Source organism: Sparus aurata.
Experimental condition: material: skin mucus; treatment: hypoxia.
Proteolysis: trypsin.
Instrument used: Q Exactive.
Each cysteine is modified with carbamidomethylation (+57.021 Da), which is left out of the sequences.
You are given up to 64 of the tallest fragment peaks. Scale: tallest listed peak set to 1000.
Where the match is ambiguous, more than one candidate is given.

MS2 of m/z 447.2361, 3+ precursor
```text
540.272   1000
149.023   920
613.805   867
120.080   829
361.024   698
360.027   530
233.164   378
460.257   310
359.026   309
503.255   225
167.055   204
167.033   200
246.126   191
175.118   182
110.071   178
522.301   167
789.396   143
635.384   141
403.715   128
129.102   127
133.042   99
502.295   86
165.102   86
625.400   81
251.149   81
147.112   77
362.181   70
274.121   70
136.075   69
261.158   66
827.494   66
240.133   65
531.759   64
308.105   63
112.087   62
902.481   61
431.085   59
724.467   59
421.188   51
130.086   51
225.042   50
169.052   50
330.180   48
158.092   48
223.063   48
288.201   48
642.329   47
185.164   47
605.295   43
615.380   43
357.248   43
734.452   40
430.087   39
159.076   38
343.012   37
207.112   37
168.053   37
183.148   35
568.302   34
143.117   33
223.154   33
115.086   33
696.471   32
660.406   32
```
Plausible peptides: {"IFCLFRPSSGR": "99%"}
Chemical formula: C60H94N18O15S
Share of listed intensity explained: 49%
Bonds covered: 7 of 10
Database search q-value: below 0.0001
Species: Sparus aurata
Observed mass: 1338.686 Da
Assigned peaks:
```text
540.272   1000 y9++
149.023   920 unknown
613.805   867 y10++
120.080   829 F immonium
361.024   698 unknown
360.027   530 unknown
233.164   378 a2+
460.257   310 y8++
359.026   309 unknown
503.255   225 y5+
167.055   204 unknown
167.033   200 unknown
246.126   191 CL-CO internal
175.118   182 y1+
110.071   178 unknown
522.301   167 unknown
789.396   143 y7-NH3+
635.384   141 unknown
403.715   128 y7++
129.102   127 unknown
133.042   99 C(cam) immonium
502.295   86 unknown
165.102   86 unknown
625.400   81 unknown
251.149   81 unknown
147.112   77 unknown
362.181   70 unknown
274.121   70 CL internal
136.075   69 unknown
261.158   66 b2+
827.494   66 unknown
240.133   65 unknown
531.759   64 y9-NH3++
308.105   63 FC internal
112.087   62 R-NH3 immonium
902.481   61 y8-NH3+
431.085   59 unknown
724.467   59 unknown
421.188   51 b3+
130.086   51 unknown
225.042   50 unknown
169.052   50 unknown
330.180   48 y6++
158.092   48 y1-NH3+
223.063   48 unknown
288.201   48 unknown
642.329   47 y6-NH3+
185.164   47 unknown
605.295   43 y10-NH3++
615.380   43 unknown
357.248   43 unknown
734.452   40 unknown
430.087   39 unknown
159.076   38 unknown
343.012   37 unknown
207.112   37 unknown
168.053   37 unknown
183.148   35 unknown
568.302   34 unknown
143.117   33 unknown
223.154   33 unknown
115.086   33 unknown
696.471   32 unknown
660.406   32 unknown
```